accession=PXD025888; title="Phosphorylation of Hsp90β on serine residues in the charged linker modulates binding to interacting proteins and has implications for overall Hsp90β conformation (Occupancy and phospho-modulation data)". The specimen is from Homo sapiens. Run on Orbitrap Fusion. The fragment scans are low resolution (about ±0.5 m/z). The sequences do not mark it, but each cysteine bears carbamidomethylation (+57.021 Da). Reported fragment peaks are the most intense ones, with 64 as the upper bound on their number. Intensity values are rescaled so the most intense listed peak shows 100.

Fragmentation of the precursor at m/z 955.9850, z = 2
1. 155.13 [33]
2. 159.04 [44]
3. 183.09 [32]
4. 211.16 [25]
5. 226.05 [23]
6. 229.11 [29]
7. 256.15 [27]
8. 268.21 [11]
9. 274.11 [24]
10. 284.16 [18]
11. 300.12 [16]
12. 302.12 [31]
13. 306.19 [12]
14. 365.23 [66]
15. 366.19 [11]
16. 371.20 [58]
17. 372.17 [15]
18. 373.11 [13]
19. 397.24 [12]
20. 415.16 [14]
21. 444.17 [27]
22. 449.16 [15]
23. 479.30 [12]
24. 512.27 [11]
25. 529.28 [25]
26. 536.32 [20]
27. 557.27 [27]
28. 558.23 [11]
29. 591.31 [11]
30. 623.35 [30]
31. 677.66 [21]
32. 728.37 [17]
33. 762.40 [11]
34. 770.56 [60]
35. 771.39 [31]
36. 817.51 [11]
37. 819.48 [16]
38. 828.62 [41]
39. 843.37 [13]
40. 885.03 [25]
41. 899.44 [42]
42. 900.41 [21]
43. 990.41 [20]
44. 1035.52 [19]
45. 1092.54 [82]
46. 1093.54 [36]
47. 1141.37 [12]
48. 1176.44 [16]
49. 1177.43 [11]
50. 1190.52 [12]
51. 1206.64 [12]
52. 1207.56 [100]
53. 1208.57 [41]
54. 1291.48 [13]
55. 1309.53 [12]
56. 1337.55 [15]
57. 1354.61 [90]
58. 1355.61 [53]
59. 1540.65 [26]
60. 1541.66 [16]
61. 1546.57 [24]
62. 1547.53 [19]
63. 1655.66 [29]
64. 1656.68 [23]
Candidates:
  AAIDWFDGK[Label:13C(6)15N(2)]EFSGNPIK[Label:13C(6)15N(2)] - 0.99
Formula: C76[13C]12H127N17[15N]4O26
Monoisotopic mass: 1909.9545 Da
Share of listed intensity explained: 72%
Protein: RNA-binding protein FUS (FUS, P35637)
Organism: Homo sapiens
Observed mass: 1909.955 Da
Assigned peaks: y11 (1207.56) | y12 (1354.61) | y10 (1092.54) | y3 (365.23) | y7 (770.56) | b4 (371.20) | y12 iso1 (1355.61) | immonium W (159.04) | y8 (899.44) | y11 iso1 (1208.57) | y14++ (828.62) | y10 iso1 (1093.54) | y1 (155.13) | y7 iso1 (771.39) | y6 (623.35) | y14 (1655.66) | b5 (557.27) | b3 (256.15) | y13 (1540.65) | a5 (529.28) | y15++ (885.03) | b14 (1546.57) | y14 iso1 (1656.68) | y8 iso1 (900.41) | y5 (536.32) | y9 (1035.52) | b14 iso1 (1547.53) | b7 or y14-H2O++ (819.48) | y13 iso1 (1541.66) | b4 iso1 (372.17) | y12-NH3 (1337.55) | b10 (1141.37) | y11-NH3 (1190.52) | y4 (479.30) | b5 iso1 (558.23) | y2 (268.21) | y3 iso1 (366.19)